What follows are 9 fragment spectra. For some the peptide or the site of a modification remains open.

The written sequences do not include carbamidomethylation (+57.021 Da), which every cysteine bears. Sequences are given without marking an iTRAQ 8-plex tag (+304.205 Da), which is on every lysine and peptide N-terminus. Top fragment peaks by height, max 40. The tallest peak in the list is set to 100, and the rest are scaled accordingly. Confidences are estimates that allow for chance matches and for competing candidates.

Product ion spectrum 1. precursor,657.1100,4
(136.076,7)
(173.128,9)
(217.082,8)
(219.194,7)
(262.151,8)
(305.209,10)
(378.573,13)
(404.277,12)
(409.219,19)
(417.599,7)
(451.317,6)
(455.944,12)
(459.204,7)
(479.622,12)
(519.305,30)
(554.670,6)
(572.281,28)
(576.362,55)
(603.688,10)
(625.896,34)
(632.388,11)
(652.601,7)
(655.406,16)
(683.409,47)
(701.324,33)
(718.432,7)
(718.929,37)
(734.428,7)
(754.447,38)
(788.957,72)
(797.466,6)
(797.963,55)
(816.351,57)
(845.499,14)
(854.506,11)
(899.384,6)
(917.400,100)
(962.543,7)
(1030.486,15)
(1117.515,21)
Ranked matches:
- VDISKVDAASITDEYFSR isolated at M+1: secure, 99%
Chemical formula: C102[13C]14H186N28[15N]2O38
Explained intensity: 87%
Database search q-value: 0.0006
Residues whose order the peaks leave open: S4-K5, S17-R18
Peak assignments:
* 262.151 = y2+
* 409.219 = y3+
* 572.281 = y4+
* 701.324 = y5+
* 816.351 = y6+
* 917.400 = y7+
* 459.204 = y7++
* 1030.486 = y8+
* 1117.515 = y9+
* 404.277 = b1+
* 519.305 = b2+
* 632.388 = b3+
* 576.362 = b5++
* 625.896 = b6++
* 683.409 = b7++
* 718.929 = b8++
* 754.447 = b9++
* 797.963 = b10++
* 854.506 = b11++
* 962.543 = b13++
* 899.384 = y7-H2O+
* 788.957 = b10-H2O++
* 845.499 = b11-H2O++
* 652.601 = parent-NH3++++
* 217.082 = internal TD
* 734.428 = internal SKVD
* 136.076 = Y immonium
* 305.209 = tag ion

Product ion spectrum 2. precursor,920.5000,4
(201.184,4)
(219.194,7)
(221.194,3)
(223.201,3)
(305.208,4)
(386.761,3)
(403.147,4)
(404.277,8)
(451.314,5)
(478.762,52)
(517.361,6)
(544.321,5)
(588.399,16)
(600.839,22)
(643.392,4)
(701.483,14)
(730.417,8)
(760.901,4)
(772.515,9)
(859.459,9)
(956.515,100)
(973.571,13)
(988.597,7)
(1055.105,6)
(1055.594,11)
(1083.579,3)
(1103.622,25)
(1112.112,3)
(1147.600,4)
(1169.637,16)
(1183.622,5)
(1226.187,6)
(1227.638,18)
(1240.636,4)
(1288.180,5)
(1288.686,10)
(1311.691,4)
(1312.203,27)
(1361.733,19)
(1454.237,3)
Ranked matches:
- VLAIATDDPLAEKYNDIGDVPESVQAGIR isolated at M+1: secure, 99%
Chemical formula: C148[13C]14H265N41[15N]2O53
Explained intensity: 84%
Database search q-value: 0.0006
Residues whose order the peaks leave open: T6-D7, P9-A11, E12-K13, G18-D19, Q25-R29
Peak assignments:
* 544.321 = y5+
* 643.392 = y6+
* 730.417 = y7+
* 859.459 = y8+
* 956.515 = y9+
* 478.762 = y9++
* 1055.594 = y10+
* 1227.638 = y12+
* 1147.600 = y18++
* 1288.180 = y21++
* 404.277 = b1+
* 517.361 = b2+
* 588.399 = b3+
* 701.483 = b4+
* 772.515 = b5+
* 988.597 = b7+
* 1103.622 = b8+
* 973.571 = b13++
* 1055.105 = b14++
* 1112.112 = b15++
* 1169.637 = b16++
* 1226.187 = b17++
* 1312.203 = b19++
* 1361.733 = b20++
* 403.147 = internal ATDD
* 1288.686 = y21++ isotope

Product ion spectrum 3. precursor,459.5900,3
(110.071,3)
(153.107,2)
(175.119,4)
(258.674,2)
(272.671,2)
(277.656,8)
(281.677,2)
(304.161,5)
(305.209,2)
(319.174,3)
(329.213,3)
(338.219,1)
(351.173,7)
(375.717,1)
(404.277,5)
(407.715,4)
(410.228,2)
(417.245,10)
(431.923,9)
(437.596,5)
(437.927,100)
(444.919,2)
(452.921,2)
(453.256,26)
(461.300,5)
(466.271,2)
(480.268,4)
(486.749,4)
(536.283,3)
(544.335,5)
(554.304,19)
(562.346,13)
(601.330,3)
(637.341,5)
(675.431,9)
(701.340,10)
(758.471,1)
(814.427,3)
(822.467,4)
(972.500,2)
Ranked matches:
- VGTLM(ox)HIER isolated at M+1: secure, 99%
Chemical formula: C52[13C]7H102N17[15N]O17S
Explained intensity: 87%
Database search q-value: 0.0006
Residues whose order the peaks leave open: none
Peak assignments:
* 175.119 = y1+
* 304.161 = y2+
* 417.245 = y3+
* 554.304 = y4+
* 277.656 = y4++
* 701.340 = y5+
* 351.173 = y5++
* 814.427 = y6+
* 407.715 = y6++
* 972.500 = y8+
* 486.749 = y8++
* 404.277 = b1+
* 461.300 = b2+
* 562.346 = b3+
* 675.431 = b4+
* 822.467 = b5+
* 480.268 = b6++
* 601.330 = b8++
* 637.341 = y5-CH4SO+
* 319.174 = y5-CH4SO++
* 375.717 = y6-CH4SO++
* 544.335 = b3-H2O+
* 758.471 = b5-CH4SO+
* 437.927 = parent-CH4SO+++
* 453.256 = parent-H2O+++
* 110.071 = H immonium

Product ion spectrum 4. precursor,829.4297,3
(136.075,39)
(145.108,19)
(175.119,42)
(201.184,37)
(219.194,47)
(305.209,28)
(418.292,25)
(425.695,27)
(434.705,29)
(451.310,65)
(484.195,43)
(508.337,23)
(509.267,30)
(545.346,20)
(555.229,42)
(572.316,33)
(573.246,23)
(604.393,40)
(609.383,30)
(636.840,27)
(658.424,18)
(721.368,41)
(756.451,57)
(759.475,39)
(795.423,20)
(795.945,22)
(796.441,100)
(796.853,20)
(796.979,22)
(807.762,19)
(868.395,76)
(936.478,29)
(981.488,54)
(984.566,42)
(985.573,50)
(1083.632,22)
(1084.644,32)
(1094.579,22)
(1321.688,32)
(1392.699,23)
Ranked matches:
- EAAEM(diox)ILADDNFATIISAVR: outside chance, 35%
Peak assignments:
* 175.119 = y1+
* 545.346 = y5+
* 658.424 = y6+
* 759.475 = y7+
* 1321.688 = y12+
* 1392.699 = y13+
* 868.395 = b5+
* 981.488 = b6+
* 1094.579 = b7+

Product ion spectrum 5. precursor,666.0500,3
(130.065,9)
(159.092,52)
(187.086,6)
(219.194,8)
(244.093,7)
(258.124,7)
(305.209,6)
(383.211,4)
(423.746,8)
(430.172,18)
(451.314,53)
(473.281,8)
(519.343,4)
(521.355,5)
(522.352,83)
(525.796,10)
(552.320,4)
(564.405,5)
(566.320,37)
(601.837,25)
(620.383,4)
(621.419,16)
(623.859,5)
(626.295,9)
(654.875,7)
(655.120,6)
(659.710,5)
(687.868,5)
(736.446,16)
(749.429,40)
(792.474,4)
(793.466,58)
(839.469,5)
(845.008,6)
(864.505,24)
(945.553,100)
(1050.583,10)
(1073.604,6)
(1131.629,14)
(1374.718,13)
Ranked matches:
- TLTQ(deam)PVWAGDVAK isolated at M+1: probable, 90%
Chemical formula: C77[13C]14H147N21[15N]2O26
Explained intensity: 83%
Residues whose order the peaks leave open: T1-L2, P5-V6
Peak assignments:
* 451.314 = y1+
* 522.352 = y2+
* 621.419 = y3+
* 736.446 = y4+
* 793.466 = y5+
* 864.505 = y6+
* 1050.583 = y7+
* 525.796 = y7++
* 623.859 = y9++
* 519.343 = b2+
* 620.383 = b3+
* 749.429 = b4+
* 945.553 = b6+
* 1131.629 = b7+
* 1374.718 = b10+
* 423.746 = y6-H2O++
* 566.320 = y8-H2O++
* 659.710 = parent-H2O+++
* 244.093 = internal AGD
* 258.124 = internal WA
* 430.172 = internal WAGD
* 159.092 = W immonium
* 305.209 = tag ion

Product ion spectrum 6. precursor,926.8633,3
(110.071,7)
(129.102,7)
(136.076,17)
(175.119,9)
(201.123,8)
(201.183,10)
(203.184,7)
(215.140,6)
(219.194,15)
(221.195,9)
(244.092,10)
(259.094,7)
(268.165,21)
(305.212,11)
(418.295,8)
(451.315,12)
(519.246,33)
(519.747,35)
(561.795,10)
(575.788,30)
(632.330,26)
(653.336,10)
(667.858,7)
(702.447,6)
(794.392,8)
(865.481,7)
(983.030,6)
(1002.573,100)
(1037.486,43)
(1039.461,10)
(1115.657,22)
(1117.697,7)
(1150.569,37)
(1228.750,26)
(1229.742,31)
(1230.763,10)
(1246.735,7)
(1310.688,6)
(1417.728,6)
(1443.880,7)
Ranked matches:
- NM(ox)DLQDIIATLILPSVVVFAAGR isolated at M+2: probable, 90%
Chemical formula: C118[13C]7H210N31[15N]O36S
Explained intensity: 41%
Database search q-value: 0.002
Residues whose order the peaks leave open: N1-D6, I8-L11, P14-G22
Peak assignments:
* 175.119 = y1+
* 1002.573 = y10+
* 1115.657 = y11+
* 1228.750 = y12+
* 1037.486 = b6+
* 1150.569 = b7+
* 1417.728 = b10-H2O+
* 215.140 = internal TL
* 244.092 = internal QD
* 305.212 = tag ion

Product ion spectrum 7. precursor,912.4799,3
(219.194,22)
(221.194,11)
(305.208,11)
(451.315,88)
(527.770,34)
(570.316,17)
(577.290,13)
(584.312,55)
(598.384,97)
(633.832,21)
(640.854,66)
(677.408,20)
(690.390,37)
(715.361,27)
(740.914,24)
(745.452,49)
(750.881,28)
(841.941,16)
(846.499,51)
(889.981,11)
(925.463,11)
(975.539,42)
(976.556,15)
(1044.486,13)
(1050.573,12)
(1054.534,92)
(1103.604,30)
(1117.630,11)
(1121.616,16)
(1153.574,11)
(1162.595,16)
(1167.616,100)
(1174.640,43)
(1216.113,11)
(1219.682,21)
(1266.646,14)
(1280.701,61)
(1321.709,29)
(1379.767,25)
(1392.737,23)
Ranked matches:
- VADSTM(ox)DLLYALAEQQDVK isolated at M+1: probable, 90%
Chemical formula: C105[13C]14H196N28[15N]2O40S
Explained intensity: 14%
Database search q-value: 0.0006
Residues whose order the peaks leave open: V1-M6, D7-L8, Y10-L12, E14-V18
Peak assignments:
* 451.315 = y1+
* 1050.573 = y6+
* 1121.616 = y7+
* 925.463 = b6+
* 1153.574 = b8+
* 1266.646 = b9+
* 1103.604 = y7-H2O+

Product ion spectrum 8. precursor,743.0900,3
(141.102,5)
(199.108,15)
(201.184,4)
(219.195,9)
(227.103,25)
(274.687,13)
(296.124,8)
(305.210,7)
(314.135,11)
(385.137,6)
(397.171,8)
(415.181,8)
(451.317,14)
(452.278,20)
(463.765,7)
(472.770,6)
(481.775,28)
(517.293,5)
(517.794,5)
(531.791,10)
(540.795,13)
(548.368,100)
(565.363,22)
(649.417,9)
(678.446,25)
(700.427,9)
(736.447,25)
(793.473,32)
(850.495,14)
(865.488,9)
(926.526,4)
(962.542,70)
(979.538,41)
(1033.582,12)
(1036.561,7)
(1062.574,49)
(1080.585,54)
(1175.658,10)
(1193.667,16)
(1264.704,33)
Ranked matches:
- FLLDGETIAPESTPK isolated at M+1: secure, 99%
Chemical formula: C87[13C]14H164N22[15N]2O31
Explained intensity: 89%
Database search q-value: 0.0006
Residues whose order the peaks leave open: none
Peak assignments:
* 451.317 = y1+
* 548.368 = y2+
* 274.687 = y2++
* 649.417 = y3+
* 736.447 = y4+
* 865.488 = y5+
* 962.542 = y6+
* 481.775 = y6++
* 1033.582 = y7+
* 517.293 = y7++
* 452.278 = b1+
* 565.363 = b2+
* 678.446 = b3+
* 793.473 = b4+
* 850.495 = b5+
* 979.538 = b6+
* 1080.585 = b7+
* 1193.667 = b8+
* 1264.704 = b9+
* 472.770 = y6-H2O++
* 1062.574 = b7-H2O+
* 1175.658 = b8-H2O+
* 199.108 = internal TP
* 227.103 = internal PE
* 296.124 = internal PES-H2O
* 314.135 = internal PES
* 415.181 = internal LDGE
* 305.210 = tag ion
* 517.794 = y7++ isotope

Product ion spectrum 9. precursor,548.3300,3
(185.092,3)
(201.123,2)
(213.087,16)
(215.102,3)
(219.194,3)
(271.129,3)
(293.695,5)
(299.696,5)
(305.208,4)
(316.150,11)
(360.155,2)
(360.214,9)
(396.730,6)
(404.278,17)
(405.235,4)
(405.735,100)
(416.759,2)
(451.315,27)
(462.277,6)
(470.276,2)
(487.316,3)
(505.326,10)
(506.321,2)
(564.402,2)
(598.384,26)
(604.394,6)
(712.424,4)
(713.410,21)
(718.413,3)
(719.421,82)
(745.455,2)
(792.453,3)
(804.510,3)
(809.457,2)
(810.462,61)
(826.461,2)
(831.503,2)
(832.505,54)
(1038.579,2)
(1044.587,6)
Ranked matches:
- VTVDLPDFK isolated at M+1: secure, 99%
Chemical formula: C62[13C]14H124N16[15N]2O21
Explained intensity: 91%
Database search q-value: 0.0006
Residues whose order the peaks leave open: none
Peak assignments:
* 451.315 = y1+
* 598.384 = y2+
* 299.696 = y2++
* 713.410 = y3+
* 810.462 = y4+
* 405.735 = y4++
* 462.277 = y5++
* 1038.579 = y6+
* 404.278 = b1+
* 505.326 = b2+
* 604.394 = b3+
* 719.421 = b4+
* 832.505 = b5+
* 1044.587 = b7+
* 792.453 = y4-H2O+
* 396.730 = y4-H2O++
* 487.316 = b2-H2O+
* 804.510 = a5+
* 185.092 = internal PD-CO
* 201.123 = internal TV
* 213.087 = internal PD
* 215.102 = internal VD
* 316.150 = internal TVD
* 360.155 = internal PDF

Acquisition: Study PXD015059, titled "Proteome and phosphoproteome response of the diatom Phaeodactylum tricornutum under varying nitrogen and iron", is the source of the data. Biological source: Phaeodactylum tricornutum. Proteolytic enzyme: trypsin. Data acquired on LTQ Orbitrap Velos.